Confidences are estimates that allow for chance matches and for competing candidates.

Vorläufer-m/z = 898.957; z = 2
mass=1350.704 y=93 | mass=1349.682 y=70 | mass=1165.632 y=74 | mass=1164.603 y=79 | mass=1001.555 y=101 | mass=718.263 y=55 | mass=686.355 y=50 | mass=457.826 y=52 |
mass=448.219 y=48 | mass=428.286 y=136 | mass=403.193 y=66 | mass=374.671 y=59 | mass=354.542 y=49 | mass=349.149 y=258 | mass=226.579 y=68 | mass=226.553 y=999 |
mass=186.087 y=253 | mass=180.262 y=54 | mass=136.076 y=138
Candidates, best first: {"ANYVNAYTTLEEPLAK": "90%"}
Calculated mass: 1795.8992 Da | Matched intensity: 40% | Bond coverage: 6 of 15 | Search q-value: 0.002 | Source protein: Iron(III) transport system substrate-binding protein (SAMN02745226_00300, A0A1M7RXN2) | Position in protein: 19-34 | Protein's organism: Fervidobacterium gondwanense | Order not fixed by the main ion series: A1-N2, N5-A6, T8-E12, P13-K16
Identified fragments:
mz,ion
136.076,immonium Y
186.087,b2+
349.149,b3+
428.286,y4+
448.219,b4+
1001.555,y9+
1164.603,y10+
1349.682,y12+

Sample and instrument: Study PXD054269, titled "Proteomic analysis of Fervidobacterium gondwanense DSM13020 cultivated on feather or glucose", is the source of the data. Organism(s): Fervidobacterium gondwanense DSM 13020. Proteins extracted by bead-beating, short SDS-PAGE migration, single band excised, cysteine alkylation, trypsin digestion; peptides analysed on Orbitrap Exploris 480 in data-dependent mode; spectral counting quantification. The sample: strain: DSM 13020; genome: CP126501. The peptides come from proteins digested with trypsin. The spectra were recorded on Orbitrap Exploris 480.